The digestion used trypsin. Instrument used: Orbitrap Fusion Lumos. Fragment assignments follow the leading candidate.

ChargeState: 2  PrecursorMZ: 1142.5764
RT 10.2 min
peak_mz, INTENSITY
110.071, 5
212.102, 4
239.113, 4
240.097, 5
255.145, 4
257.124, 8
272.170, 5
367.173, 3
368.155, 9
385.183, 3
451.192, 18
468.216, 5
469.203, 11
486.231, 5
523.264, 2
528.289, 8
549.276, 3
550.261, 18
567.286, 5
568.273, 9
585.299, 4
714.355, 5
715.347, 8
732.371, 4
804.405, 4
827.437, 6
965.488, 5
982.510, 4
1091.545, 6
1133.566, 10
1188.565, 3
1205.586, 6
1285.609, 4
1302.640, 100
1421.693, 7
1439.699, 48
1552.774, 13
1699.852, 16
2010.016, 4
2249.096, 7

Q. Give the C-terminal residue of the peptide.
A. Arginine, R.

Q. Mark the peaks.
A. 1302.640 (y11); 1439.699 (y12); 1699.852 (y14); 1552.774 (y13); 469.203 (b4-NH3); 1133.566 (prec-H2O²⁺); 568.273 (b5-NH3); 368.155 (b3-NH3); 528.289 (y4); 715.347 (b6-NH3); 257.124 (b2); 1421.693 (y12-H2O); 1091.545 (y9); 827.437 (b7-H2O); 1205.586 (y10); 965.488 (b8-NH3); 272.170 (y2); 110.071 (imm. H); 240.097 (b2-NH3); 714.355 (b6-H2O); 468.216 (b4-H2O); 567.286 (b5-H2O); 486.231 (b4); 239.113 (b2-H2O); 732.371 (b6); 585.299 (b5); 1285.609 (y11-NH3); 804.405 (y6); 212.102 (int. PN); 255.145 (y2-NH3); 982.510 (b8); 2010.016 (y17-H2O); 1188.565 (y10-NH3); 385.183 (b3); 367.173 (b3-H2O)

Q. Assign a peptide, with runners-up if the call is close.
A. QQQTVFIHPNSSLFEQQPR
Confidence: very strong

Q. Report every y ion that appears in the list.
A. y2, y4, y6, y9, y10, y11, y12, y13 and y14.